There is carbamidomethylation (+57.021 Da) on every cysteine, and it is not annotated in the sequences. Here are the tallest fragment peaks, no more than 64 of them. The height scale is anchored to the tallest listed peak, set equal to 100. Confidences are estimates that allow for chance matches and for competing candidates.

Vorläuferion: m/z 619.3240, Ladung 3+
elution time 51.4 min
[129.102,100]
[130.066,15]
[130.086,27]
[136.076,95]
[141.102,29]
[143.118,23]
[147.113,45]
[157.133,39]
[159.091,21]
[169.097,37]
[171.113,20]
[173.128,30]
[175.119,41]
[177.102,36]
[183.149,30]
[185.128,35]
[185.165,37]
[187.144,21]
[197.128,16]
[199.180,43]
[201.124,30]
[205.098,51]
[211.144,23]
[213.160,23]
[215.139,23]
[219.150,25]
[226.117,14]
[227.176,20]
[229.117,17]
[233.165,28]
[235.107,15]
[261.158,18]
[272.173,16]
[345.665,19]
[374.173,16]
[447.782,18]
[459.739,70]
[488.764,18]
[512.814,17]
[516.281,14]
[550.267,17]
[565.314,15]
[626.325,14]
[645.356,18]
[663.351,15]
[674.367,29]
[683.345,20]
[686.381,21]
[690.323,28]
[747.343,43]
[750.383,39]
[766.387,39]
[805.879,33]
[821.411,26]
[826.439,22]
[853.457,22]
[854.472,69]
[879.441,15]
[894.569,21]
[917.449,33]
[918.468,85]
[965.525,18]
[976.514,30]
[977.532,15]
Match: LLEDGINAIGLGPQGM[+15.9949]GGK
Conf.: 90%
Other contenders: -
PTMs: oxidation on M16 | Precursor error: -0.4 ppm | Matched intensity: 24% | Bonds covered: 6 of 18 | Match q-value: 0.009 | Measured neutral mass: 1854.950 Da
Peak assignments: y1 = 147.11, y3 = 261.16, y7 = 690.32, y7++ = 345.67, y8 = 747.34, y8++ = 374.17, y10 = 917.45, b2 = 227.18, y1-H2O = 129.10, y1-NH3 = 130.09, y7-CH4SO = 626.33, y8-CH4SO = 683.35, y10-CH4SO = 853.46, a2 = 199.18

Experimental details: Proteins were cut into peptides with trypsin.